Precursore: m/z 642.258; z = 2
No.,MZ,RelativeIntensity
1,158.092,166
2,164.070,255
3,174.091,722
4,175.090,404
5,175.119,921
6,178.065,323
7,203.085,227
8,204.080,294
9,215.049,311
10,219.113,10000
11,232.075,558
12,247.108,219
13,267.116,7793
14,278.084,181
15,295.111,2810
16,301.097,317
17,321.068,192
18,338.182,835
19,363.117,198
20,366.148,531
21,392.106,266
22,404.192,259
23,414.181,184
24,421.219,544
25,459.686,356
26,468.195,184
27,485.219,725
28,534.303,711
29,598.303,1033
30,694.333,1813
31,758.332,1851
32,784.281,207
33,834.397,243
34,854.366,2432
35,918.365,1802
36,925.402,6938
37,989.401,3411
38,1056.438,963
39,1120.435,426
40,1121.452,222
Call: YMAC(+57.02)C(+57.02)LM(+15.99)YR (fairly high)
Modifications: carbamidomethylation on C4, carbamidomethylation on C5 and oxidation on M7; Share of listed intensity explained: 74%; Observed mass: 1282.501 Da
What each peak is: 175.12: y(1), 338.18: y(2), 485.22: y(3), 598.30: y(4), 758.33: y(5), 918.37: y(6), 459.69: y(6)(2+), 989.40: y(7), 1120.44: y(8), 295.11: b(2), 366.15: b(3), 158.09: y(1)-NH3, 421.22: y(3)-CH4SO, 468.20: y(3)-NH3, 534.30: y(4)-CH4SO, 694.33: y(5)-CH4SO, 854.37: y(6)-CH4SO, 925.40: y(7)-CH4SO, 1056.44: y(8)-CH4SO, 267.12: a(2), 175.09: int. MA-CO, 203.09: int. MA, 204.08: int. AC(+57.02)-CO, 232.08: int. AC(+57.02), 321.07: int. C(+57.02)C(+57.02), 363.12: int. MAC(+57.02), 392.11: int. AC(+57.02)C(+57.02)

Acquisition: The sample was digested using trypsin. Spectra were acquired on Q Exactive.